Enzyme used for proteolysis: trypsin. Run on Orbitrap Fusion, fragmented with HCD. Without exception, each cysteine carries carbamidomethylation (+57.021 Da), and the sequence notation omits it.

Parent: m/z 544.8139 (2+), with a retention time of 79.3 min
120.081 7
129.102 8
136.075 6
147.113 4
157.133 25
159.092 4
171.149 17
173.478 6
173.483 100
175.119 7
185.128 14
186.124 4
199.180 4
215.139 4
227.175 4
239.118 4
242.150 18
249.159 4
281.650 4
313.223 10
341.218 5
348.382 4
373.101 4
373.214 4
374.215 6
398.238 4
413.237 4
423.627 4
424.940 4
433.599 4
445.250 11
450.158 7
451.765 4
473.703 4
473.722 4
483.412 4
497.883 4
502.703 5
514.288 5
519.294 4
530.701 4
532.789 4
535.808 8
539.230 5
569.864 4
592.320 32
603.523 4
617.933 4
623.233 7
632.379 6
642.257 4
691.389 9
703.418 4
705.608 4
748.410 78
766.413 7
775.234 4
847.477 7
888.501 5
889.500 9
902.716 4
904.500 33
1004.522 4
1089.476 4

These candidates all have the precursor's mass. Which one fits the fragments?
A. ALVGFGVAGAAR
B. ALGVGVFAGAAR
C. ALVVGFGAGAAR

Selected: B, ALGVGVFAGAAR.

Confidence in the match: very strong, 99%
Peak labels: immonium F 120.081; a(2) 157.133; y(1) 175.119; b(2) 185.128; b(3) 242.150; a(4) 313.223; b(4) 341.218; y(4) 374.215; b(5) 398.238; y(5) 445.250; precursor-H2O++ 535.808; y(6) 592.320; y(7) 691.389; y(8) 748.410; y(9) 847.477; y(10) 904.500